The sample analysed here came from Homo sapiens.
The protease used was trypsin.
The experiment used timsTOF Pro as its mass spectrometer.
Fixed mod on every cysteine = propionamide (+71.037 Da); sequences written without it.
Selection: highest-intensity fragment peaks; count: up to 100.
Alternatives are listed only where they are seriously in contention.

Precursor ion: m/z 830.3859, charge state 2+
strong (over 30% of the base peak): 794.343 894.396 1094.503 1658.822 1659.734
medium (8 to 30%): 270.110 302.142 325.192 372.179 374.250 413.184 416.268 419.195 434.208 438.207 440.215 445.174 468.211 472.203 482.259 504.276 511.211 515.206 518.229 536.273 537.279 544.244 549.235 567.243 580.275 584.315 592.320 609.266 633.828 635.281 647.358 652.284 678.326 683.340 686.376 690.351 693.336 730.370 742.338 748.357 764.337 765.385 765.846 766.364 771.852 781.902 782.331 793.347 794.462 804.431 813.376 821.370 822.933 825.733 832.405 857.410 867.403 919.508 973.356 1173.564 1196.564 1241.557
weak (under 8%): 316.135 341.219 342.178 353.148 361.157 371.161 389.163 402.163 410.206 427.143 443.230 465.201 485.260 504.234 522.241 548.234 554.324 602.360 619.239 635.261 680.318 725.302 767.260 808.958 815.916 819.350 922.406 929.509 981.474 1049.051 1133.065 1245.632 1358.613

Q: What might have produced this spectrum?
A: TAEYTSITDCIDTR - 99%

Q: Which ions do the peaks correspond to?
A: 465.20 [b4]; 504.28 [y4]; 548.23 [b5-H2O]; 635.26 [b6-H2O]; 678.33 [y5]; 748.36 [b7-H2O]; 766.36 [b7]; 793.35 [y6]; 821.37 [precursor-H2O++]; 867.40 [b8]; 894.40 [y7]; 1094.50 [y9]; 1358.61 [y11]

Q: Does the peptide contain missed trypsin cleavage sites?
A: No missed sites.